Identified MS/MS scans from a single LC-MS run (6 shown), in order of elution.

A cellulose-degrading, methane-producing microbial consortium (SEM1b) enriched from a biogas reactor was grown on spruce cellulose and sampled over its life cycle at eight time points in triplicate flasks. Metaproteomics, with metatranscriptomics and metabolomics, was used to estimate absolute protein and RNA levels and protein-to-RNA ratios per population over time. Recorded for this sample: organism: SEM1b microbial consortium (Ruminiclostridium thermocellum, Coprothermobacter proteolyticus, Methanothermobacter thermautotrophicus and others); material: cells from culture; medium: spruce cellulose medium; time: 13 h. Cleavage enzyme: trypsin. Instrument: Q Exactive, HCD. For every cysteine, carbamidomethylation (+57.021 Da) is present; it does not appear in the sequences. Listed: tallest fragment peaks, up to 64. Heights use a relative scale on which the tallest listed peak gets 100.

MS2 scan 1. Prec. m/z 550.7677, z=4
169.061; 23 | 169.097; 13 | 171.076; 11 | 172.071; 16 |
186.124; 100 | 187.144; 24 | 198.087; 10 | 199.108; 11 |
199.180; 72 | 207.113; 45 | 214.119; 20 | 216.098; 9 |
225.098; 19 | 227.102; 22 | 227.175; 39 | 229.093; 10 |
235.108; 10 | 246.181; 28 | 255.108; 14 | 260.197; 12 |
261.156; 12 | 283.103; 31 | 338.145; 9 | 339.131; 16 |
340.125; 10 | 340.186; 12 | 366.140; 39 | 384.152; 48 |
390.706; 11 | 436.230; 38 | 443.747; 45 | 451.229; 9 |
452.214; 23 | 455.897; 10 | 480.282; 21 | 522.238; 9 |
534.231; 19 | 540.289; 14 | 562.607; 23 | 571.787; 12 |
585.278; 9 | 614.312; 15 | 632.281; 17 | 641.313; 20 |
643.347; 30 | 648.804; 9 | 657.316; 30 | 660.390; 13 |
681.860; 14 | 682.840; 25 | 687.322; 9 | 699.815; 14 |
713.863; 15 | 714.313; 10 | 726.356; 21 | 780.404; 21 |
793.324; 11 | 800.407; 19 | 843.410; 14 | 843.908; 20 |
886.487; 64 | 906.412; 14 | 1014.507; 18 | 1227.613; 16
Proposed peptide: EGNTISFSHGYNIHYGYIK
Posterior probability: 90%
Close rivals: none
Peak annotations:
m/z 169.061: b2-H2O
m/z 260.197: y2
m/z 283.103: b3-H2O
m/z 384.152: b4-H2O
m/z 390.706: y6²⁺
m/z 480.282: y4
m/z 562.607: y14³⁺
m/z 614.312: y10²⁺
m/z 643.347: y5
m/z 682.840: y11²⁺
m/z 726.356: y12²⁺
m/z 780.404: y6
m/z 843.410: y14²⁺
m/z 843.908: y14²⁺ 13C
m/z 1227.613: y10

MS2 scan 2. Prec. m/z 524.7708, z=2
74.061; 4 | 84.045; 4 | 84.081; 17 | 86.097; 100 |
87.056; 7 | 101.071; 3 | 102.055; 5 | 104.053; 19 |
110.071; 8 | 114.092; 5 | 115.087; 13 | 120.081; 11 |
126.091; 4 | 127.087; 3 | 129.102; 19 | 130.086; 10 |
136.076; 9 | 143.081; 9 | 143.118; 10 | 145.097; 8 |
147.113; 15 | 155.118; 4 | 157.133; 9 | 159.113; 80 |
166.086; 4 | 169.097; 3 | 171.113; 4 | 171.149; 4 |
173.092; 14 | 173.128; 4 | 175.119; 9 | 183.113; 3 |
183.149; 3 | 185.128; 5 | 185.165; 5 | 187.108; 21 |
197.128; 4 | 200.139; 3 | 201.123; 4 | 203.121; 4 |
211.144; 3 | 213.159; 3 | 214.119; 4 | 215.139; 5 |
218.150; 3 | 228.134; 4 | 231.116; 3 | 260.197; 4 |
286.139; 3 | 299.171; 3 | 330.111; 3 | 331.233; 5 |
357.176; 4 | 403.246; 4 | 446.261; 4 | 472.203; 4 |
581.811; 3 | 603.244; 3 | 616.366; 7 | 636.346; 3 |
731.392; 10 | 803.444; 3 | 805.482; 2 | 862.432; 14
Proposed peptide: SVMDGIDAIK
Posterior probability: 99%
Close rivals: none
Peak annotations:
m/z 84.081: immonium K-NH3
m/z 86.097: immonium L/I
m/z 104.053: immonium M
m/z 129.102: y1-H2O
m/z 130.086: y1-NH3
m/z 143.118: int GI-CO
m/z 147.113: y1
m/z 157.133: int AI-CO
m/z 159.113: a2
m/z 169.097: b2-H2O
m/z 171.113: int GI
m/z 185.128: int AI
m/z 187.108: b2
m/z 203.121: int VM-CO
m/z 231.116: int VM
m/z 260.197: y2
m/z 286.139: int DGI
m/z 331.233: y3
m/z 357.176: int GIDA
m/z 446.261: y4
m/z 616.366: y6
m/z 731.392: y7
m/z 862.432: y8

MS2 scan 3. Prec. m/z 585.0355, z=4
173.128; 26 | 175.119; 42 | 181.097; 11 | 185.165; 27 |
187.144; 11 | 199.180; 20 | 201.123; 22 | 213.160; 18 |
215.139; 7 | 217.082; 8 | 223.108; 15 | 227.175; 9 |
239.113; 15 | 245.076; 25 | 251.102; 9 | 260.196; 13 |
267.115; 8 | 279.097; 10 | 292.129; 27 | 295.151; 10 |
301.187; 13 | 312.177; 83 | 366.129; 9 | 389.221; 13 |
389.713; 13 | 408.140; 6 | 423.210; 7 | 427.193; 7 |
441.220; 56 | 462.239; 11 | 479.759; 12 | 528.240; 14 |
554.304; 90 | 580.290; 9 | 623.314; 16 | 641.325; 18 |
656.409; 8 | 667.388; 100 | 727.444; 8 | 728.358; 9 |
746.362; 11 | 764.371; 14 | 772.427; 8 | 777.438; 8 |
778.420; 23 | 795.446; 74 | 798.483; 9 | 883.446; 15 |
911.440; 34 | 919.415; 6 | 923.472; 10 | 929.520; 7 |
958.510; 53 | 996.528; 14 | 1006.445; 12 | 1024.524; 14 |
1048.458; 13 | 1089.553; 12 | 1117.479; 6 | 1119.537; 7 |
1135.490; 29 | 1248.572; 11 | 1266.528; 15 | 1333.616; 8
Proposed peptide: LSTTHTLSYDEMYQLIEHR
Posterior probability: 99%
Close rivals: none
Peak annotations:
m/z 173.128: a2
m/z 175.119: y1
m/z 187.144: int TL-CO
m/z 199.180: int LI-CO
m/z 201.123: b2
m/z 215.139: int TL
m/z 217.082: int DE-CO
m/z 223.108: int SY-CO
m/z 227.175: int LI
m/z 239.113: int TH
m/z 245.076: int DE
m/z 251.102: int SY
m/z 279.097: int YD
m/z 292.129: int YQ
m/z 295.151: y2-NH3
m/z 312.177: y2
m/z 366.129: int SYD
m/z 389.221: y6-H2O²⁺
m/z 389.713: y6-NH3²⁺
m/z 408.140: int YDE
m/z 423.210: y3-H2O
m/z 427.193: int STTH
m/z 441.220: y3
m/z 479.759: y7²⁺
m/z 554.304: y4
m/z 623.314: b6-H2O
m/z 641.325: b6
m/z 667.388: y5
m/z 777.438: y6-H2O
m/z 778.420: y6-NH3
m/z 795.446: y6
m/z 958.510: y7
m/z 1089.553: y8
m/z 1119.537: b10
m/z 1248.572: b11
m/z 1333.616: y10

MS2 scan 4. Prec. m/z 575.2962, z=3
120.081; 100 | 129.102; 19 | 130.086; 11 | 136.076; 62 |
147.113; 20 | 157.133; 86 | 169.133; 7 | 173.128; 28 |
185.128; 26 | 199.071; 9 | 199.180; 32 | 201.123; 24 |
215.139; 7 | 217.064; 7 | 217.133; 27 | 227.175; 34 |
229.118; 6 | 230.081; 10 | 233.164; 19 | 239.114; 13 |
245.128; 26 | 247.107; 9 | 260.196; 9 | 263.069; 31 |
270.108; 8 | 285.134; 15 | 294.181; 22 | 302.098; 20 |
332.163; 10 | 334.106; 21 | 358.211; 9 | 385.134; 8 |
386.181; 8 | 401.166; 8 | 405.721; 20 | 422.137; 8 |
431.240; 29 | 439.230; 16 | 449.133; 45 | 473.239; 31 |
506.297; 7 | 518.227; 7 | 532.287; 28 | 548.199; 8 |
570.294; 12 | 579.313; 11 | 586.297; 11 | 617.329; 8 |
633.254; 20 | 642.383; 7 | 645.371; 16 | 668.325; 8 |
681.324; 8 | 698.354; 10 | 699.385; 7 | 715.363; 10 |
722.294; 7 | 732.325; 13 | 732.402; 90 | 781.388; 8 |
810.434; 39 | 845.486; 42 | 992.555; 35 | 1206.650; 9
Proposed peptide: AIM(ox)DADVFISLTHFK
Posterior probability: 99%
Close rivals: none
Peak annotations:
m/z 120.081: immonium F
m/z 129.102: y1-H2O
m/z 130.086: y1-NH3
m/z 147.113: y1
m/z 157.133: a2
m/z 173.128: int IS-CO
m/z 185.128: b2
m/z 201.123: int IS
m/z 215.139: int LT
m/z 239.114: int TH
m/z 263.069: int M(ox)D
m/z 285.134: int HF
m/z 294.181: y2
m/z 302.098: int DAD
m/z 332.163: b3
m/z 334.106: int M(ox)DA
m/z 386.181: int THF
m/z 401.166: int DADV
m/z 431.240: y3
m/z 439.230: int SLTH
m/z 449.133: int M(ox)DAD
m/z 518.227: b5
m/z 532.287: y4
m/z 633.254: b6
m/z 645.371: y5
m/z 668.325: b7-CH4SO
m/z 732.325: b7
m/z 732.402: y6
m/z 845.486: y7
m/z 992.555: y8
m/z 1206.650: y10

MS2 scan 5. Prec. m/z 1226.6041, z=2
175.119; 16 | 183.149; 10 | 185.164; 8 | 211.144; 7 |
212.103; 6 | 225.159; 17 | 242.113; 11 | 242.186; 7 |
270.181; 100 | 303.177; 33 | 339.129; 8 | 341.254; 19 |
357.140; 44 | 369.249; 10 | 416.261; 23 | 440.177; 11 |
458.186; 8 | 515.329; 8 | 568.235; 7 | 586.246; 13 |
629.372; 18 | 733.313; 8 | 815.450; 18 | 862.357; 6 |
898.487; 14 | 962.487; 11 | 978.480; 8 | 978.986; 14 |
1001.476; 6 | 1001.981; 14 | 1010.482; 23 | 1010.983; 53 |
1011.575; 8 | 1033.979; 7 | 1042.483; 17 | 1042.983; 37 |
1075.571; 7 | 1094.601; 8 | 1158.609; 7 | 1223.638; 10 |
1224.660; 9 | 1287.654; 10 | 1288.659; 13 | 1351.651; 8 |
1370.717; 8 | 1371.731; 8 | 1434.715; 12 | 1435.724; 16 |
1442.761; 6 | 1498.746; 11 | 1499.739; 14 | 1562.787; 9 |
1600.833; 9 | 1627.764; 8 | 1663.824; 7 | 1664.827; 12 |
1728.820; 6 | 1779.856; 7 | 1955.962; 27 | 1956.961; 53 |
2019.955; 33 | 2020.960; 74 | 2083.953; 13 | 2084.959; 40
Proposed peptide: VGIVPGSDTGAFEM(ox)LM(ox)WNVLGAR
Posterior probability: 99%
Close rivals: none
Peak annotations:
m/z 175.119: y1
m/z 242.113: int PGS
m/z 242.186: a3
m/z 270.181: b3
m/z 303.177: y3
m/z 341.254: a4
m/z 357.140: int PGSD
m/z 369.249: b4
m/z 416.261: y4
m/z 458.186: int PGSDT
m/z 515.329: y5
m/z 629.372: y6
m/z 815.450: y7
m/z 898.487: y8-CH4SO
m/z 962.487: y8
m/z 1010.482: y19-CH4SO²⁺
m/z 1010.983: y19-CH4SO²⁺ 13C
m/z 1011.575: y9-CH4SO
m/z 1042.483: y19²⁺
m/z 1042.983: y19²⁺ 13C
m/z 1075.571: y9
m/z 1158.609: y10-CH4SO
m/z 1287.654: y11-CH4SO
m/z 1288.659: y11-CH4SO 13C
m/z 1351.651: y11
m/z 1434.715: y12-CH4SO
m/z 1435.724: y12-CH4SO 13C
m/z 1663.824: y15-CH4SO
m/z 1664.827: y15-CH4SO 13C
m/z 2019.955: y19-CH4SO
m/z 2020.960: y19-CH4SO 13C
m/z 2083.953: y19

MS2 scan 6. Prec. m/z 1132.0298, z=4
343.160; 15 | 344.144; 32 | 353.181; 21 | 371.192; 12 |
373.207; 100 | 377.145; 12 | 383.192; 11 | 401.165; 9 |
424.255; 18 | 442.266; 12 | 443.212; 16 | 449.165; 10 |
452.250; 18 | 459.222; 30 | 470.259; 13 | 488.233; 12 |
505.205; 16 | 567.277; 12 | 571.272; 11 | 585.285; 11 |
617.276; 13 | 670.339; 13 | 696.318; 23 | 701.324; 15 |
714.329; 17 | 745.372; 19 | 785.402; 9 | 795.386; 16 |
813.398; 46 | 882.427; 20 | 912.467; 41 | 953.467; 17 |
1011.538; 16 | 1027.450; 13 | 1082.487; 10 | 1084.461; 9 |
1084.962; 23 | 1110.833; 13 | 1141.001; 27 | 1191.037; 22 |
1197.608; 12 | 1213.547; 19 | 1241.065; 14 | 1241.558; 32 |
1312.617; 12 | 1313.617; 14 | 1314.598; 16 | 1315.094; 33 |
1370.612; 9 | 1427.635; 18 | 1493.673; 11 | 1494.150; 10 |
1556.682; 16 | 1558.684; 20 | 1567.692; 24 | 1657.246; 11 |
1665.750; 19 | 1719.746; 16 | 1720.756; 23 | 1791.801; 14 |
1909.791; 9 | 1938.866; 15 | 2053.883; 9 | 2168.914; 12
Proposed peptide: ELAGVDEVVVADPVFDNQFTVIDDFAYEDVMEAHKEDPEK
Posterior probability: 99%
Close rivals: none
Peak annotations:
m/z 343.160: int AGVD
m/z 344.144: int VDE
m/z 353.181: b4-H2O
m/z 371.192: b4
m/z 373.207: y3
m/z 377.145: int FDN
m/z 383.192: int VADP
m/z 401.165: int GVDE
m/z 442.266: a5
m/z 443.212: int VDEV
m/z 449.165: int DDFA
m/z 452.250: b5-H2O
m/z 459.222: int DPVF
m/z 470.259: b5
m/z 488.233: y4
m/z 505.205: int FDNQ
m/z 567.277: b6-H2O
m/z 585.285: b6
m/z 617.276: y5
m/z 696.318: b7-H2O
m/z 701.324: int PVFDNQ
m/z 714.329: b7
m/z 745.372: y6
m/z 785.402: a8
m/z 795.386: b8-H2O
m/z 813.398: b8
m/z 882.427: y7
m/z 912.467: b9
m/z 953.467: y8
m/z 1011.538: b10
m/z 1084.461: y18²⁺
m/z 1084.962: y18²⁺ 13C
m/z 1141.001: y19²⁺
m/z 1197.608: b12
m/z 1213.547: y10
m/z 1241.065: y21²⁺
m/z 1241.558: y21²⁺ 13C
m/z 1312.617: y11
m/z 1313.617: y11 13C
m/z 1314.598: y22²⁺
m/z 1315.094: y22²⁺ 13C
m/z 1427.635: y12
m/z 1556.682: y13
m/z 1719.746: y14
m/z 1720.756: y14 13C